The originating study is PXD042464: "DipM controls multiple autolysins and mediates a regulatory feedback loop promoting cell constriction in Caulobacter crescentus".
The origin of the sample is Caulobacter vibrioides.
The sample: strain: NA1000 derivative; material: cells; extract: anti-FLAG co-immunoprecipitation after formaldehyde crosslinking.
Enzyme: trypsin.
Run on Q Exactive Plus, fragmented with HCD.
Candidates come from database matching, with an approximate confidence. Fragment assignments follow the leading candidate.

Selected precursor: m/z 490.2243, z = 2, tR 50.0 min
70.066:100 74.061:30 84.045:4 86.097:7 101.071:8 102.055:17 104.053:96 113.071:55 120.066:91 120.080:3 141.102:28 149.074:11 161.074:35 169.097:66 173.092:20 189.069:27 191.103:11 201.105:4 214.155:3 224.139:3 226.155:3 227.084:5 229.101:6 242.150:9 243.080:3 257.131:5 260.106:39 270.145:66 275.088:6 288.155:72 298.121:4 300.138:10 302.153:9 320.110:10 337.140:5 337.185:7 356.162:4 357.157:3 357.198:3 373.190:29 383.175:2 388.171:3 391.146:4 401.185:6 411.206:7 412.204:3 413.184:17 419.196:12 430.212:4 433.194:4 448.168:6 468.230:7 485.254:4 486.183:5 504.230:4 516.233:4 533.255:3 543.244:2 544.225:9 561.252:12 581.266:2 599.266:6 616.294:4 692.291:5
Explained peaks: imm(P) (70.07), imm(T) (74.06), imm(Q-17) (84.05), imm(L/I) (86.10), imm(Q) (101.07), y1-18 (102.06), imm(M) (104.05), y1 (120.07), internal-PA-28 (141.10), a2 (161.07), internal-PA (169.10), y2-18 (173.09), b2 (189.07), y2 (191.10), internal-MP-28 (201.11), internal-QL-28 (214.16), internal-MP (229.10), internal-QL (242.15), internal-MQ (260.11), y3-18 (270.15), y3 (288.16), internal-MPA (300.14), b3 (320.11), internal-MQL (373.19), internal-MMQ (391.15), y4-18 (401.19), y4 (419.20), b4 (448.17), internal-MMQL (504.23), a5 (533.26), b5-18 (543.24), b5-17 (544.23), b5 (561.25), b6 (692.29)
Sequence: GMMQLMPAT (very strong, 99%)
Modifications: none
Chemical formula: C40H70N10O12S3
Precursor mass error: +0.4 ppm
Matched intensity: 81%
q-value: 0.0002
Source protein: Soluble lytic murein transglycosylase SdpA (sdpA, A0A0H3C7P1)
Precursor neutral mass: 978.434 Da
Termini: one end was not made by the enzyme
Order taken from the database: G1-M2